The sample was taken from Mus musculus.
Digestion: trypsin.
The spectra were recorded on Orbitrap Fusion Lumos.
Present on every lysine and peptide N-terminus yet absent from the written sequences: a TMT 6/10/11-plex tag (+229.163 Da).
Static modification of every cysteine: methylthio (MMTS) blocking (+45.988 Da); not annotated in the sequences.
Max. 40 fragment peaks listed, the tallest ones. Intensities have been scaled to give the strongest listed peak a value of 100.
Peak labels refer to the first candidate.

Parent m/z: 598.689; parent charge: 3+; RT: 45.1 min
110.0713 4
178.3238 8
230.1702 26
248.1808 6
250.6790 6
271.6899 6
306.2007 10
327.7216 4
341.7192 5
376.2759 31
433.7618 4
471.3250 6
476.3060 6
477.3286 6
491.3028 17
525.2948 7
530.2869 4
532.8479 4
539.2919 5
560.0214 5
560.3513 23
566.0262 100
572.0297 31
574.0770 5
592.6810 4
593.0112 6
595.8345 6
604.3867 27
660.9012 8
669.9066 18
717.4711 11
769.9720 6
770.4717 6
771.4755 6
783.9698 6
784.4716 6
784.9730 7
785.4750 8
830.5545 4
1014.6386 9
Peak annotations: 376.2759 y1 +K, 491.3028 y2 +D, 604.3867 y3 +L, 717.4711 y4 +I, 830.5545 y5 +L, 1014.6386 y7 +PS, 271.6899 b2 2+ +RR, 539.2919 b7 2+, 595.8345 b8 2+ +I, 306.2007 b3-H3PO4 2+, 341.7192 b4-H3PO4 2+, 433.7618 b6-H3PO4 2+, 530.2869 b7-H2O 2+, 660.9012 b10-H3PO4 2+, 566.0262 precursor-H3PO4 3+, 592.6810 precursor-H2O 3+, 593.0112 precursor-NH3 3+, 230.1702 tag ion
Putative peptide: RRS[+79.9663]APSLILDK
Probability: 0.90
Modified residues: phosphorylation on S3; Elemental formula: C70[13C]8H139N20[15N]2O23P; Neutral mass: 1793.045 Da